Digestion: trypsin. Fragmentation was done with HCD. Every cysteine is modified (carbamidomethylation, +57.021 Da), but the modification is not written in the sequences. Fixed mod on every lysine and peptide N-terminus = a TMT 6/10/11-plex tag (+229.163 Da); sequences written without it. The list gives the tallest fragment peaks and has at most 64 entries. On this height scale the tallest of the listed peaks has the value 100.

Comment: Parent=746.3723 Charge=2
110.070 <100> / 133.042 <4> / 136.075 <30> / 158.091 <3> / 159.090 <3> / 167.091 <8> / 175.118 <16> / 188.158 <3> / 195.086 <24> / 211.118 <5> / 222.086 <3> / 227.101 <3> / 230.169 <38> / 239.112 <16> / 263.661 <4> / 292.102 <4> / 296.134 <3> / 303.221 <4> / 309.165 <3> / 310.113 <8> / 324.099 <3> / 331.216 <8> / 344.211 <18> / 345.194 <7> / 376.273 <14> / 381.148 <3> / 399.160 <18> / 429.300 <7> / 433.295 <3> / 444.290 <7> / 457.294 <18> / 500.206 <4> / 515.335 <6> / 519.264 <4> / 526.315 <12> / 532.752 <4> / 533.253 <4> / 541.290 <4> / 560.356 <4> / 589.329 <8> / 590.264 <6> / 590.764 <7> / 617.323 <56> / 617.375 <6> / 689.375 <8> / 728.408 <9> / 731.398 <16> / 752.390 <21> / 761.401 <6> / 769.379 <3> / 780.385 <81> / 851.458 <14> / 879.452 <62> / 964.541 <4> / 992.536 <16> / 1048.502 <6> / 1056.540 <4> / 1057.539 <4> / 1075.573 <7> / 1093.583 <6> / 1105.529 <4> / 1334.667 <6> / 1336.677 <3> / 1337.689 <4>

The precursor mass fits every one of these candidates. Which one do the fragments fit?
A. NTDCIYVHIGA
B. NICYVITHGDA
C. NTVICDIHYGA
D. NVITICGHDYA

Answer: B (NICYVITHGDA). Number of matched b and y ions: 1 for A, 9 for B, 1 for C and 1 for D.

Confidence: 99%
Explained peaks:
imm. H 110.070
imm. C(cam) 133.042
imm. Y 136.075
int HG-CO 167.091
int HG 195.086
int TH-CO 211.118
tag ion 230.169
int TH 239.112
int THG 296.134
int HGD 310.113
int CY 324.099
b1 344.211
y4-H2O 381.148
y4 399.160
a2 429.300
b2 457.294
y5 500.206
a3 589.329
b3 617.323
a4 752.390
b4 780.385
a5 851.458
b5 879.452
a6 964.541
b6 992.536
b7-H2O 1075.573
b7 1093.583